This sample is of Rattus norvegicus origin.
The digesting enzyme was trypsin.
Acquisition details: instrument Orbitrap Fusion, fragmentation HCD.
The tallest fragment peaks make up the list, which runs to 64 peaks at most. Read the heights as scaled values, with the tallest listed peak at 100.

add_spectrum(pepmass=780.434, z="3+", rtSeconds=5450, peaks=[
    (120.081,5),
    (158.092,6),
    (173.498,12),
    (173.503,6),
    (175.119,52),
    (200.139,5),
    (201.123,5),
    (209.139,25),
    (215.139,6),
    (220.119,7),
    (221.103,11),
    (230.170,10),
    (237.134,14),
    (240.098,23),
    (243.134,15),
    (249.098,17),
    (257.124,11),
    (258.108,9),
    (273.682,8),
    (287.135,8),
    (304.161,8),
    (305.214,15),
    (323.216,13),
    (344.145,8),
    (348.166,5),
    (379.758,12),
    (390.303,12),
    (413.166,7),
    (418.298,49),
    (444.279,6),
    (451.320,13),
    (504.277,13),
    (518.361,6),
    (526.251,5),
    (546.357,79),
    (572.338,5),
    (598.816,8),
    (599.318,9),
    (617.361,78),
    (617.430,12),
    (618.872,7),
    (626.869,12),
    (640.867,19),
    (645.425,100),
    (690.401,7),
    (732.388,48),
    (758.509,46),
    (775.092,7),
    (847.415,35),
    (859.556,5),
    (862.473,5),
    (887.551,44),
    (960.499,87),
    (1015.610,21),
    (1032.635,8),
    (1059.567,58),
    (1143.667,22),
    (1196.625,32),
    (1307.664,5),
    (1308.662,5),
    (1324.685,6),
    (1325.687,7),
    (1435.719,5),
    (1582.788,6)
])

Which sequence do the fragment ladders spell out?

Given a precursor m/z of 780.434 and a charge of 3+, the neutral mass equals 2338.280 Da.

y ions, from the C-terminus, starting at water plus a proton (19.018):
y1 175.119: +156.101 = R
y2 304.161: +129.042 = E
y4 504.277: +200.116 = a gap that may be L/I + S, or T + V (this step gives no order)
y5 617.361: +113.084 = L/I
y6 732.388: +115.027 = D
y7 847.415: +115.027 = D
y8 960.499: +113.084 = L/I
y9 1059.567: +99.068 = V
y10 1196.625: +137.058 = H
y11 1324.685: +128.060 = Q
MH+ - last y ion: 1014.60 = a stretch of undetermined residues

b series from the N-terminal end, starting value H+ (1.007):
b1 418.298: +417.291 = L/I with the terminal +304.21
b2 546.357: +128.059 = Q
b3 645.425: +99.068 = V
b4 758.509: +113.084 = L/I
b5 887.551: +129.042 = E
b6 1015.610: +128.059 = Q
b7 1143.667: +128.057 = Q

These steps get as far as (+304.21)-LQVLEQQHVLDDL<200.116>ER, leaving the gaps open. L is written for L/I.

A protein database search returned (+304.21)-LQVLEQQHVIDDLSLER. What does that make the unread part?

The gap of 200.116 is SL, calculated 200.116.
The peptide's calculated mass is 2338.282 Da.

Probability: 99%
Peak annotations:
  158.092 y1-NH3
  175.119 y1
  201.123 internal-LS
  209.139 internal-HV-CO
  215.139 internal-LE-CO
  237.134 internal-HV
  240.098 internal-EQ-H2O
  243.134 internal-LE
  257.124 internal-QQ
  258.108 internal-EQ
  287.135 y2-NH3
  304.161 y2
  305.214 whole tag
  344.145 internal-IDD
  390.303 a1
  418.298 b1
  504.277 y4
  518.361 a2
  546.357 b2
  598.816 y10 2+
  599.318 y10 2+ isotope
  617.361 y5
  617.430 a3
  640.867 b8 2+
  645.425 b3
  690.401 b9 2+
  732.388 y6
  758.509 b4
  847.415 y7
  859.556 a5
  887.551 b5
  960.499 y8
  1015.610 b6
  1059.567 y9
  1143.667 b7
  1196.625 y10
  1307.664 y11-NH3
  1308.662 y11-NH3 isotope
  1324.685 y11
  1325.687 y11 isotope
  1435.719 y12-NH3